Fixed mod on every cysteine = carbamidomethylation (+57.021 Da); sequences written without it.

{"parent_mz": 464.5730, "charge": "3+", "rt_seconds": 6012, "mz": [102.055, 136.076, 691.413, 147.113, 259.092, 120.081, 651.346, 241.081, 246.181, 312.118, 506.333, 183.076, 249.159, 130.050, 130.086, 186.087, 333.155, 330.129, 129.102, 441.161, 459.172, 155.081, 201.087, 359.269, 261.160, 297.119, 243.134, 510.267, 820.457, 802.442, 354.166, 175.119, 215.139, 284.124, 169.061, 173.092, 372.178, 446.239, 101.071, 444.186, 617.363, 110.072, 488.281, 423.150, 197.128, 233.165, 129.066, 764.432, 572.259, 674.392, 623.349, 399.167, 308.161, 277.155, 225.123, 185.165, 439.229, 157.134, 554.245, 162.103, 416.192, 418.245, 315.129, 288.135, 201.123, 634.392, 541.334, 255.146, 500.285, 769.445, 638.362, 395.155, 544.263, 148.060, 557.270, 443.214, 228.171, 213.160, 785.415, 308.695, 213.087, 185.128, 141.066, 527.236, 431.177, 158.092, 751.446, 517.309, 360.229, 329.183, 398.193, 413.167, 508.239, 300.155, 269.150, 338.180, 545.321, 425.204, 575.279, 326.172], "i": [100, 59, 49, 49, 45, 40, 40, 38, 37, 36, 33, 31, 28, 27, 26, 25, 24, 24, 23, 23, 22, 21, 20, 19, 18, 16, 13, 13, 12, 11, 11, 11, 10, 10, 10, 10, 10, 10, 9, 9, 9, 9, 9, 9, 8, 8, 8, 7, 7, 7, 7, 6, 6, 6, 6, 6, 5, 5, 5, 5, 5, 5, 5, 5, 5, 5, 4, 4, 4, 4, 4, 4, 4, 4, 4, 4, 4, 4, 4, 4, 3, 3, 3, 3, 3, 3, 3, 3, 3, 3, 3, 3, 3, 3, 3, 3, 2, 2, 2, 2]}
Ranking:
1. EAEELEGQFLVK (confidence 99%)
Monoisotopic mass: 1390.6980 Da | Precursor mass error: -0.6 ppm | Bonds covered: 9 of 11 | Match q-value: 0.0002
What each peak is:
mz,ion
101.071,Imm-Q
102.055,a1
120.081,Imm-F
129.102,y1-H2O
130.086,y1-NH3
147.113,y1
158.092,internal-GQ-CO
173.092,a2
183.076,b2-H2O
185.165,internal-LV-CO
186.087,internal-GQ
201.087,b2
213.160,internal-LV
215.139,internal-EL-CO
225.123,internal-EL-H2O
228.171,y2-H2O
233.165,internal-FL-CO
241.081,internal-EE-H2O
243.134,internal-EL
246.181,y2
259.092,internal-EE
261.160,internal-FL
297.119,internal-EGQ-H2O
300.155,internal-LEG
312.118,b3-H2O
315.129,internal-EGQ
330.129,b3
333.155,internal-GQF
354.166,internal-EEL-H2O
360.229,internal-FLV
372.178,internal-EEL
431.177,a4
441.161,b4-H2O
443.214,internal-AEEL
446.239,internal-GQFL
459.172,b4
506.333,y4
544.263,a5
554.245,b5-H2O
572.259,b5
617.363,y5-NH3
634.392,y5
674.392,y6-NH3
691.413,y6
802.442,y7-H2O
820.457,y7

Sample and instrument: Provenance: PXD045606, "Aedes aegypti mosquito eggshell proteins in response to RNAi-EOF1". The sample originates from Aedes aegypti aegypti. Sample conditions: material: eggshell from mature ovarian follicles; extract: 6 M guanidine hydrochloride extraction, gel band; time: 4 days after blood meal. The digest was prepared with trypsin. The mass spectrometer was Q Exactive Plus.